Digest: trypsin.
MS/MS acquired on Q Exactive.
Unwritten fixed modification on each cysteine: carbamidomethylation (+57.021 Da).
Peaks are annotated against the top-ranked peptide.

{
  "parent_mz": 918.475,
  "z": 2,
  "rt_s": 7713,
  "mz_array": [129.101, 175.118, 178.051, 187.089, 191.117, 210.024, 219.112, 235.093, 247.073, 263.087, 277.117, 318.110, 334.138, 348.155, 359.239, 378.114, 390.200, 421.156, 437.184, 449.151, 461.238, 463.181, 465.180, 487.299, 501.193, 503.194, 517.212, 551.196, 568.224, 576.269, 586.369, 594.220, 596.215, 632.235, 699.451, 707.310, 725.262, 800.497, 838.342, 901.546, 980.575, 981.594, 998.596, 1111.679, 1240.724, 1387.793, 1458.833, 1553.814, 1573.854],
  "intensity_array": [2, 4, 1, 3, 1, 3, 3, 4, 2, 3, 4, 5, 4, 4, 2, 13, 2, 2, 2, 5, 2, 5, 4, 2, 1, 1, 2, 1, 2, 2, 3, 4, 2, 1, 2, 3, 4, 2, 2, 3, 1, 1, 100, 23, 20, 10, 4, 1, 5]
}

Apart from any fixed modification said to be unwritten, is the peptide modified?
Nope.

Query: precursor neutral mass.
Applying (m/z − 1.00728) × 2 yields 1834.935 Da.

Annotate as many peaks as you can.
y1 +R (175.12) | y3 +AL (359.24) | y4 +Q (487.30) | y5 +V (586.37) | y6 +L (699.45) | y7 +T (800.50) | y8 +T (901.55) | y9 +P (998.60) | y10 +L (1111.68) | y11 +E (1240.72) | y12 +F (1387.79) | y13 +A (1458.83) | y14 +D (1573.85) | b2 +MM (263.09) | b3 +D (378.11) | b4 +A (449.15) | b5 +F (596.22) | b6 +E (725.26) | b7 +L (838.34) | a2 (235.09) | a4 (421.16) | a5 (568.22) | AF-CO internal (191.12) | AF internal (219.11) | MD internal (247.07) | FE internal (277.12) | MDA internal (318.11) | DAF internal (334.14) | AFE internal (348.16) | FEL internal (390.20) | AFEL internal (461.24) | DAFE internal (463.18) | MDAF internal (465.18)

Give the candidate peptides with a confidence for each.
  MMDAFELPTTLVQALR (confidence 0.99)

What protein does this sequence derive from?
PvdL (pvdL, Q9I157), residues 1 to 16.

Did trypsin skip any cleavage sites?
None present.

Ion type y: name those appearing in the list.
y1, y3, y4, y5, y6, y7, y8, y9, y10, y11, y12, y13 and y14.

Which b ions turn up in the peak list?
b2, b3, b4, b5, b6 and b7.